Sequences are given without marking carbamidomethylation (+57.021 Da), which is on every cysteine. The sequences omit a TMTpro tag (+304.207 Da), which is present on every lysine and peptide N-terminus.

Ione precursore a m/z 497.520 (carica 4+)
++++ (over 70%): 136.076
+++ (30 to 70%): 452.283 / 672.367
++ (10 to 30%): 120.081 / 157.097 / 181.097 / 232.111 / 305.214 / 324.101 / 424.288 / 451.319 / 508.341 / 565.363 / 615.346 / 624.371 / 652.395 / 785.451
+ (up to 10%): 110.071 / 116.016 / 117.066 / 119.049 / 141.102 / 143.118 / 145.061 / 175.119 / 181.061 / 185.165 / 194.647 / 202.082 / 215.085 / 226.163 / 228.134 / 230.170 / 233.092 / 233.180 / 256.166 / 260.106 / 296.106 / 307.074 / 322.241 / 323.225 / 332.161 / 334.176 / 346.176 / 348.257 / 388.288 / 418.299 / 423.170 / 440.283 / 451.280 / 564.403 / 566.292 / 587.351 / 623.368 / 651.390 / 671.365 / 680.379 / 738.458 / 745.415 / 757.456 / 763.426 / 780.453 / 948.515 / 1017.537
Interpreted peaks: y1 (451.319), y1 2+ (226.163), y2 (508.341), y3 (565.363), y4 (652.395), y5 (780.453), b1 (452.283), b2 (615.346), b3 (672.367), b4 (785.451), b5 (948.515), y5-NH3 (763.426), a1 (424.288), a2 (587.351), a4 (757.456), internal SG-CO (117.066), internal SG (145.061), internal SGG (202.082), internal VQ (228.134), internal CV-CO (232.111), internal CV (260.106), internal YC-CO (296.106), internal YC (324.101), internal YGL (334.176), internal YCV (423.170), imm(F) (120.081), imm(Y) (136.076), whole tag (305.214)
Assignment: FYGLYCVQSGGK
Chance of being right: 99%
Alternative assignments: none
Formula: C79[13C]14H141N17[15N]4O24S; Cleavages seen: 10 of 11; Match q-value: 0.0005; Protein match: Phosphatidylinositol 4-phosphate 5-kinase type-1 gamma (Pip5k1c, Q5I6B8); Protein positions: 220-231; Protein's organism: Rattus norvegicus; Measured neutral mass: 1986.051 Da

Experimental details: The sample was sourced from Rattus norvegicus. Sample conditions: material: hippocampus; time: young adult (8 weeks old at start); tmt mix: ethanol gavage and water gavage rats; fraction: 20. The protein sample was treated with trypsin for digestion. Spectrometer: Q Exactive HF.